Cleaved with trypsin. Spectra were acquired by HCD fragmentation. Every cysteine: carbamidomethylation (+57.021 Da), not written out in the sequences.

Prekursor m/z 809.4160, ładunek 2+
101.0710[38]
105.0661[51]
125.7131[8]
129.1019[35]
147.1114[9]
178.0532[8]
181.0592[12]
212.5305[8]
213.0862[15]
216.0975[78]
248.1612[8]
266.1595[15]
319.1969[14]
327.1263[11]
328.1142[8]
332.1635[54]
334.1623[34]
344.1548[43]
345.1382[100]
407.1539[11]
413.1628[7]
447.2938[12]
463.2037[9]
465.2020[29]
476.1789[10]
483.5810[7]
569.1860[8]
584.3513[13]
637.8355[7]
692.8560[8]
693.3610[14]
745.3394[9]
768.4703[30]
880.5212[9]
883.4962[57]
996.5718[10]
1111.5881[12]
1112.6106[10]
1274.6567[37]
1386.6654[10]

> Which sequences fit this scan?
* SQQYDLN[Deamidated]ALHKATK | 99%

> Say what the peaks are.
  216.0975 b2
  883.4962 y8
  344.1548 b3
  101.0710 Imm-Q
  1274.6567 y11
  129.1019 y1-H2O
  768.4703 y7
  266.1595 internal-HK
  319.1969 y3
  693.3610 y12-NH3++
  584.3513 y5
  447.2938 y4
  327.1263 b3-NH3
  407.1539 internal-QYD
  996.5718 y9
  147.1114 y1
  692.8560 y12-H2O++
  248.1612 y2
  637.8355 y11++

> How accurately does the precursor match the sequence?
The theoretical m/z is 809.4152, which gives an error of +1.0 ppm.